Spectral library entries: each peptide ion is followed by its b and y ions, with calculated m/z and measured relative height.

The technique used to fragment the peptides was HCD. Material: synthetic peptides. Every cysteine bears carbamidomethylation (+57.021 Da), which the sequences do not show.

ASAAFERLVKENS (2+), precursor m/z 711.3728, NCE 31
[974.5266,100] (y8)
[845.4839,90] (y7)
[1121.5950,86] (y9)
[301.1506,67] (b4)
[561.3011,67] (y9 2+)
[596.8196,62] (y10 2+)
[632.3383,52] (y11 2+)
[675.8542,43] (y12 2+)
[230.1135,38] (b3)
[487.7669,24] (y8 2+)
[577.2617,24] (b6)
[448.2191,19] (b5)
[1192.6321,19] (y10)
[159.0764,14] (b2)
[423.2456,10] (y7 2+)

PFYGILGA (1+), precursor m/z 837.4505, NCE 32
[465.2133,100] (b4)
[245.1284,64] (b2)
[578.2973,33] (b5)
[408.1918,25] (b3)
[260.1605,8] (y3)
[691.3813,8] (b6)
[593.3293,4] (y6)
[748.4028,2] (b7)

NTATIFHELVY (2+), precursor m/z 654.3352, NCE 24
[1027.5208,100] (b9)
[1126.5891,85] (b10)
[182.0812,81] (y1)
[216.0979,54] (b2)
[281.1496,44] (y2)
[1092.5724,42] (y9)
[514.2640,39] (b9 2+)
[1021.5353,38] (y8)
[563.7982,35] (b10 2+)
[807.4036,16] (y6)
[914.4366,16] (b8)
[287.1350,9] (b3)
[388.1827,9] (b4)
[457.7220,7] (b8 2+)
[660.3351,6] (y5)
[785.3940,3] (b7)
[501.2667,2] (b5)
[648.3351,2] (b6)

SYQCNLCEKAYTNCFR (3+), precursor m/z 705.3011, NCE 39
[931.4091,100] (y7)
[860.3719,77] (y6)
[697.3086,51] (y5)
[175.1190,47] (y1)
[932.4004,41] (y14 2+)
[1059.5040,39] (y8)
[1348.5773,34] (y10)
[1188.5466,32] (y9)
[596.2609,28] (y4)
[251.1026,18] (b2)
[482.2180,16] (y3)
[322.1874,11] (y2)
[379.1612,7] (b3)
[530.2557,7] (y8 2+)
[868.3711,7] (y13 2+)
[1461.6614,6] (y11)
[731.3343,4] (y11 2+)
[970.3922,4] (b15 2+)

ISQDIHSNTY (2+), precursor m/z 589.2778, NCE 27
[283.1288,100] (y2)
[1064.4644,100] (y9)
[182.0812,62] (y1)
[849.3737,59] (y7)
[977.4323,44] (y8)
[895.4268,42] (b8)
[734.3468,39] (y6)
[201.1234,37] (b2)
[781.3839,34] (b7)
[489.2198,30] (y8 2+)
[621.2627,28] (y5)
[329.1819,23] (b3)
[996.4745,17] (b9)
[397.1718,16] (y3)
[498.7409,14] (b9 2+)
[694.3519,13] (b6)
[444.2089,11] (b4)
[484.2038,7] (y4)
[532.7358,7] (y9 2+)
[557.2930,5] (b5)
[448.2170,4] (b8 2+)

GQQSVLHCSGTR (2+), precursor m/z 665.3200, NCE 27
[830.3937,100] (y7)
[717.3097,92] (y6)
[1016.4942,50] (y9)
[572.7800,47] (y10 2+)
[580.2508,44] (y5)
[186.0873,27] (b2)
[1144.5527,27] (y10)
[929.4622,22] (y8)
[750.3893,20] (b7)
[314.1459,16] (b3)
[420.2201,15] (y4)
[508.7507,13] (y9 2+)
[401.1779,10] (b4)
[613.3304,10] (b6)
[500.2463,9] (b5)
[175.1190,7] (y1)
[910.4200,7] (b8)
[333.1881,6] (y3)
[636.8093,5] (y11 2+)
[1155.5211,4] (b11)
[359.1585,3] (y6 2+)

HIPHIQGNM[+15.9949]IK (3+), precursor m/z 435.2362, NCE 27
[485.2619,100] (b4)
[251.1503,81] (b2)
[527.2791,65] (y9 2+)
[243.1346,63] (b4 2+)
[449.2381,61] (b8 2+)
[578.2966,56] (y5)
[706.3552,46] (y6)
[522.7558,39] (b9 2+)
[147.1128,29] (y1)
[478.7527,27] (y8 2+)
[363.7059,22] (b6 2+)
[299.6766,19] (b5 2+)
[583.8212,19] (y10 2+)
[819.4393,19] (y7)
[410.2233,18] (y7 2+)
[579.2979,16] (b10 2+)
[348.2030,12] (b3)
[598.3460,10] (b5)
[260.1969,8] (y2)
[353.6812,7] (y6 2+)
[392.2166,5] (b7 2+)
[407.2323,2] (y3)
[726.4045,2] (b6)
[897.4689,2] (b8)
[1044.5044,2] (b9)
[956.4982,1] (y8)

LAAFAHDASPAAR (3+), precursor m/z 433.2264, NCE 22
[557.2755,100] (y11 2+)
[592.7940,65] (y12 2+)
[185.1284,18] (b2)
[521.7569,14] (y10 2+)
[448.2227,9] (y9 2+)
[412.7041,8] (y8 2+)
[414.2459,6] (y4)
[687.3420,6] (y7)
[207.6266,3] (y4 2+)
[572.3151,3] (y6)
[256.1656,2] (b3)
[501.2780,2] (y5)
[824.4009,2] (y8)